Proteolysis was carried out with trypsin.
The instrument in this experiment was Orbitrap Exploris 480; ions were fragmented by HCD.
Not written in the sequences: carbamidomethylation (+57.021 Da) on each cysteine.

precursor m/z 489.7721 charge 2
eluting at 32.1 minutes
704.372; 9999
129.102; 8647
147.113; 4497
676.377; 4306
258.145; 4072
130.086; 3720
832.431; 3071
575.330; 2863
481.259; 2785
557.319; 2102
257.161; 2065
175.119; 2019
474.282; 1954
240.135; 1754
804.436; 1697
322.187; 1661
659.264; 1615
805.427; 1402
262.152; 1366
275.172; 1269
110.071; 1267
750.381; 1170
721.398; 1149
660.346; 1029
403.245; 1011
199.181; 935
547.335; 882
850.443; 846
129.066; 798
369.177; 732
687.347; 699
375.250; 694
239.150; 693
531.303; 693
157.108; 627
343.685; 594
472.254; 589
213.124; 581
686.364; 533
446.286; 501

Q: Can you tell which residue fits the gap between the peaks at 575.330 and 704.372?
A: Subtraction gives 129.042, which matches the residue mass of glutamate (E) (129.043).

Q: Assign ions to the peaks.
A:
y(1) +K 147.113
y(2) +Q 275.172
b(3) +RFV 403.245
b(4) +A 474.282
b(5) +T 575.330
b(6) +E 704.372
b(7) +Q 832.431
y(1)-H2O 129.102
y(1)-NH3 130.086
y(2)-H2O 257.161
y(2)-NH3 258.145
b(5)-H2O 557.319
b(6)-H2O 686.364
b(6)-NH3 687.347
b(6)-H2O 2+ 343.685
a(3) 375.250
a(4) 446.286
a(5) 547.335
a(6) 676.377
a(7) 804.436
precursor-NH3 2+ 481.259

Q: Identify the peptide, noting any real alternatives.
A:
  RFVATEQK	0.99